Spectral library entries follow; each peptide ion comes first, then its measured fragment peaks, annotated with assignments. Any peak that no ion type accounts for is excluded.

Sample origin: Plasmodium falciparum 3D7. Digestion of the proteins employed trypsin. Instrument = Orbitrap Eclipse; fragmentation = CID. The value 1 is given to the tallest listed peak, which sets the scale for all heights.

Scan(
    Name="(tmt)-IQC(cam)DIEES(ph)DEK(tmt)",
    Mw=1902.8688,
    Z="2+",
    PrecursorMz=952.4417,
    peak_mz=[315.2591, 343.2538, 376.2753, 471.3129, 487.3076, 505.3182, 620.3461, 631.3431, 689.3668, 746.3707, 787.3453, 818.4092, 859.4541, 947.4506, 988.4977, 1027.4192, 1060.5370, 1117.5410, 1158.5159, 1175.5646, 1186.5620, 1301.5887, 1335.5938, 1399.5682, 1430.6331, 1463.6552, 1528.6090, 1544.6067],
    rel_int=[0.047, 0.100, 0.195, 0.097, 0.088, 0.701, 0.145, 0.058, 0.168, 0.903, 0.055, 0.304, 0.218, 0.109, 0.376, 0.074, 0.678, 0.271, 0.146, 0.103, 0.202, 1.000, 0.159, 0.223, 0.164, 0.143, 0.061, 0.046],
    ann=["a1", "b1", "y1", "b2", "y2-H2O", "y2", "y3", "b3", "y4-H3PO4", "b4", "y4", "y5-H3PO4", "b5", "y6-H3PO4", "b6", "y6-H2O", "y7-H3PO4", "b7", "y7", "y8-H3PO4", "b8-H3PO4", "b9-H3PO4", "y9-H3PO4", "b9", "b10-H3PO4", "y10-H3PO4", "b10", "y10-NH3"]
)
Match probability: 99%

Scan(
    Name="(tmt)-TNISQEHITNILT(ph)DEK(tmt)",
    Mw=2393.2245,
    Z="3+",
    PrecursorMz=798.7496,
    peak_mz=[376.2772, 505.3199, 520.2749, 520.7765, 558.3475, 576.8171, 577.3185, 618.3380, 620.3488, 627.3406, 627.8427, 675.8553, 684.3621, 684.8636, 703.3847, 740.9062, 741.4059, 816.4716, 838.9662, 902.4824, 914.4522, 1043.5995, 1144.6508, 1242.6248],
    rel_int=[0.550, 0.434, 0.468, 0.474, 0.162, 0.266, 0.330, 0.148, 0.336, 0.180, 0.249, 0.211, 0.371, 0.441, 0.327, 0.738, 1.000, 0.544, 0.283, 0.220, 0.151, 0.171, 0.272, 0.168],
    ann=["y1", "y2", "b7²⁺", "b7²⁺ 13C", "b3", "b8²⁺", "b8²⁺ 13C", "b9-H2O²⁺", "y3", "b9²⁺", "b9²⁺ 13C", "b10-NH3²⁺", "b10²⁺", "b10²⁺ 13C", "y4-H3PO4", "b11²⁺", "b11²⁺ 13C", "y5-H3PO4", "b13-H3PO4²⁺", "b6", "y5", "y7-H3PO4", "y8-H3PO4", "y8"]
)
Match probability: 99%

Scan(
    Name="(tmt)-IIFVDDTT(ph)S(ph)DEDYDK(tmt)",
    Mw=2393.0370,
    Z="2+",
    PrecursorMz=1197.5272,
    peak_mz=[376.2760, 456.3387, 603.4071, 654.3666, 702.4755, 769.3945, 817.5023, 898.4355, 932.5296, 1013.4643, 1033.5771, 1082.4912, 1083.4877, 1116.6144, 1117.6178, 1180.4628, 1496.6180, 1497.6217, 1577.5510, 1578.5529, 1692.5817, 1740.6877, 1938.7130],
    rel_int=[0.405, 0.412, 0.313, 0.558, 0.334, 0.182, 1.000, 0.442, 0.798, 0.183, 0.135, 0.328, 0.329, 0.369, 0.508, 0.286, 0.135, 0.239, 0.356, 0.481, 0.143, 0.136, 0.164],
    ann=["y1", "b2", "b3", "y3", "b4", "y4", "b5", "y5", "b6", "y6", "b7", "y7-H3PO4", "y7-H3PO4 13C", "b8-H3PO4", "b8-H3PO4 13C", "y7", "b10", "b10 13C", "y10", "y10 13C", "y11", "b12", "y13"]
)
Match probability: 95%
Could also be: (tmt)-IIFVDDT(ph)TS(ph)DEDYDK(tmt), 5%